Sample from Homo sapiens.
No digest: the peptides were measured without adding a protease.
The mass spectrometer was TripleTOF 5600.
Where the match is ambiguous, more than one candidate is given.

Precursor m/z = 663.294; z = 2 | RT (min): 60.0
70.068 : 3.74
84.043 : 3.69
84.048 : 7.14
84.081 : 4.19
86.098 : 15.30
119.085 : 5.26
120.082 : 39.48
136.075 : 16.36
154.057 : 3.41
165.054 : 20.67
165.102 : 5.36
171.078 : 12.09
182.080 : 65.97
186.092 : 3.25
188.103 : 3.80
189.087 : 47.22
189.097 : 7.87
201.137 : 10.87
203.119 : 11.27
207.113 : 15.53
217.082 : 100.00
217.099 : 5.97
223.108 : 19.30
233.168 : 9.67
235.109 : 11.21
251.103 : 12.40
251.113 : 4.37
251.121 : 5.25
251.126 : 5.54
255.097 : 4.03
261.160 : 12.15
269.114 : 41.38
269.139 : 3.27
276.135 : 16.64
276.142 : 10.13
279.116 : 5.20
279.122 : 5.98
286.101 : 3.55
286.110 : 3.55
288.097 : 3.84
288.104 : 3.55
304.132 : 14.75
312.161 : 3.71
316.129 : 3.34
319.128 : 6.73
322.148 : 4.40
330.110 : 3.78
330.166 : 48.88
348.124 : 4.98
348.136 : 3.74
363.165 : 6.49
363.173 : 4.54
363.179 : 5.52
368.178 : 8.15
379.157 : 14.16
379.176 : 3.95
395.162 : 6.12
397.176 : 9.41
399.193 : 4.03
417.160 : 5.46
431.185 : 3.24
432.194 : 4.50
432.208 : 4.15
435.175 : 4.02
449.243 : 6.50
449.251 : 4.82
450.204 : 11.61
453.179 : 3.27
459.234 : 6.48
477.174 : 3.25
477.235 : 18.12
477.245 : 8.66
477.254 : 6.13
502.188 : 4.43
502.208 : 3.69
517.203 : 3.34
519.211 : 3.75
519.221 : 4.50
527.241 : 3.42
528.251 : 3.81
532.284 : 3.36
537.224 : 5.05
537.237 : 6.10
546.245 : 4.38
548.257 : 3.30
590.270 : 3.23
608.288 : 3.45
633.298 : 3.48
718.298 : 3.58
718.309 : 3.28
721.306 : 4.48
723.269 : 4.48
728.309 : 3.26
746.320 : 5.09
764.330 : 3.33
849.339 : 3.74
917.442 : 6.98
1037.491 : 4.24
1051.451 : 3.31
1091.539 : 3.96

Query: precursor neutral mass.
Neutral mass: 1324.573 Da; formula: (m/z − 1.00728) × 2.

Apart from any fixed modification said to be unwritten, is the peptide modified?
No, none.

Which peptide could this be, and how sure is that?
SELFMSSFQSY
Probability: 99%

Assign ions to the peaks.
[(217.082, "b2"), (182.080, "y1"), (330.166, "b3"), (189.087, "a2"), (269.114, "y2"), (120.082, "F immonium"), (477.235, "b4"), (276.135, "FQ internal"), (136.075, "Y immonium"), (207.113, "SF-CO internal"), (86.098, "L/I immonium"), (379.157, "y3-H2O"), (251.103, "y2-H2O"), (261.160, "LF internal"), (235.109, "SF internal"), (397.176, "y3"), (449.243, "a4"), (363.165, "SFQ internal"), (217.099, "SF-H2O internal"), (251.121, "FM-CO internal"), (279.116, "FM internal"), (849.339, "y7"), (312.161, "b3-H2O"), (84.043, "E-H2O immonium"), (764.330, "b7-H2O"), (718.309, "y6"), (453.179, "FMSS internal"), (590.270, "b5-H2O")]

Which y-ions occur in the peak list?
y1, y2, y3, y6 and y7.

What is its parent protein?
Interleukin-32 (IL32, P24001), residues 202 to 212.